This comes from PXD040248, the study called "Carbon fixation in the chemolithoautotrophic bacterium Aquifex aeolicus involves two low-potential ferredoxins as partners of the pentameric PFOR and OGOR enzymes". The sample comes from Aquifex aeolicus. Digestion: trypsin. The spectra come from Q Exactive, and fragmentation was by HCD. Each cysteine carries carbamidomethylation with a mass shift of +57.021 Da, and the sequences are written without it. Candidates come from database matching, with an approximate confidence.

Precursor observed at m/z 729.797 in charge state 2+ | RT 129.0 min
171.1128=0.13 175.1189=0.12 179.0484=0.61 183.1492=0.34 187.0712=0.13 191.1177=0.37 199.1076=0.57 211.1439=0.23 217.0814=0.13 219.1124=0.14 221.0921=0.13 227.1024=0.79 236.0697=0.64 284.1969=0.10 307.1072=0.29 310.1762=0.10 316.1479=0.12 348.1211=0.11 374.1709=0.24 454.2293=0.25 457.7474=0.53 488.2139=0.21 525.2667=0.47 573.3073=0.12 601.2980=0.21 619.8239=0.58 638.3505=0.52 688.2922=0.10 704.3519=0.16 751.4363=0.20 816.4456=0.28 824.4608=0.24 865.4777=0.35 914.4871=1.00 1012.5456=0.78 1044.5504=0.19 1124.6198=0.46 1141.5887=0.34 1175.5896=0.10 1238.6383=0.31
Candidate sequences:
  GESEFGVMSEVAGC, likely, 80%
  anything else, long shot, 20%
Measured neutral mass: 1457.579 Da
Ions assigned: 179.0484 [y1], 236.0697 [y2], 307.1072 [y3], 187.0712 [b2], 688.2922 [b7-H2O]